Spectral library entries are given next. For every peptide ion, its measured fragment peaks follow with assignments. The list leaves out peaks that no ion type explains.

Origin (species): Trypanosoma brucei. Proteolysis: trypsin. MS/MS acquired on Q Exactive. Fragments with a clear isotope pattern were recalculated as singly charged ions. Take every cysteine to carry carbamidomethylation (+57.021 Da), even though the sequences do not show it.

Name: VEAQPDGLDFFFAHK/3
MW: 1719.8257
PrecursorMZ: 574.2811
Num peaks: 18
101.071 28 Imm-Q
102.055 20 Imm-E
110.072 36 Imm-H
120.081 100 Imm-F
129.102 39 y1-H2O
130.087 20 y1-NH3
147.113 37 y1
201.124 67 a2
229.118 47 b2
267.149 33 y2-NH3
284.172 15 y2
498.222 13 internal PDGLD
647.312 29 y11++
649.338 16 y5
796.418 11 y6
911.440 13 y7
1196.570 13 y10
1293.613 9 y11
P(correct): 0.99

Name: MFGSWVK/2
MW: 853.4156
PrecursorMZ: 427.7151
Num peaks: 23
104.053 88 Imm-M
120.081 100 Imm-F
129.103 26 y1-H2O
130.087 15 y1-NH3
147.113 25 y1
159.092 32 Imm-W
246.182 22 y2
251.122 82 a2
258.161 6 internal WV-CO
274.120 5 internal SW
279.117 5 b2
286.154 3 internal WV
292.129 5 internal FGS
313.129 26 internal GSW-H2O
331.140 18 internal GSW
430.209 8 internal GSWV
432.258 8 y3
478.210 4 internal FGSW
519.294 8 y4
558.303 5 y5-H2O
576.316 77 y5
705.375 4 y6-H2O
723.384 78 y6
P(correct): 0.99

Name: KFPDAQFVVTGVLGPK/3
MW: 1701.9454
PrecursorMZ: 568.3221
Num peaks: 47
101.072 4 Imm-Q
120.081 86 Imm-F
129.103 25 y1-H2O
130.087 2 y1-NH3
147.113 4 y1
155.082 3 internal GP
171.150 6 internal VV-CO
173.129 6 internal VT-CO
187.073 2 internal DA
199.145 3 internal VV
200.103 2 internal AQ
201.124 7 internal VT
213.087 6 internal PD
219.150 6 internal FV-CO
226.155 5 y2-H2O
244.166 19 y2
247.145 3 internal FV
258.144 6 internal VTG
276.171 3 b2
280.148 2 b5++
284.125 8 internal PDA
301.187 41 y3
357.216 3 internal VVTG
412.183 19 internal PDAQ
414.273 25 y4
488.251 7 b4
513.341 8 y5
559.248 18 internal PDAQF
570.362 50 y6
653.402 3 y7-H2O
658.322 6 internal PDAQFV
669.334 5 b6-H2O
670.320 8 b6-NH3
671.411 93 y7
687.347 56 b6
752.467 5 y8-H2O
770.479 100 y8
806.417 10 a7
816.404 3 b7-H2O
817.391 8 b7-NH3
834.416 58 b7
869.547 20 y9
905.490 4 a8
916.461 4 b8-NH3
933.483 22 b8
1016.617 8 y10
1032.554 3 b9
P(correct): 0.99

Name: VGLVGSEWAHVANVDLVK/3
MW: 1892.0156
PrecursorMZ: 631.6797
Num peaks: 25
102.056 7 Imm-E
110.072 19 Imm-H
129.103 31 a2
130.087 16 y1-NH3
143.118 12 internal GL-CO
147.113 28 y1
157.097 21 b2
159.092 28 Imm-W
171.113 9 internal GL
185.165 24 internal LV-CO
213.160 6 internal LV
246.181 15 y2
270.182 48 b3
341.256 10 y3-H2O
359.266 8 y3
758.447 23 y7
857.513 22 y8
994.572 42 y9
1065.610 17 y10
1251.682 10 y11
1467.766 12 y13
1506.759 10 y14-H2O
1524.786 100 y14
1623.846 62 y15
1793.958 32 y17
P(correct): 0.99

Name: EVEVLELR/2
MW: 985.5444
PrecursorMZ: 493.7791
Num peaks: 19
102.056 36 a1
158.093 11 y1-NH3
175.119 44 y1
185.165 12 internal VL-CO
201.124 88 a2
211.108 32 b2-H2O
213.160 7 internal VL
215.139 8 internal LE-CO
229.118 23 b2
243.134 8 internal LE
271.175 8 y2-NH3
288.203 62 y2
340.151 22 b3-H2O
417.247 43 y3
439.221 5 b4-H2O
530.331 91 y4
629.399 55 y5
740.433 23 y6-H2O
758.441 100 y6
P(correct): 0.99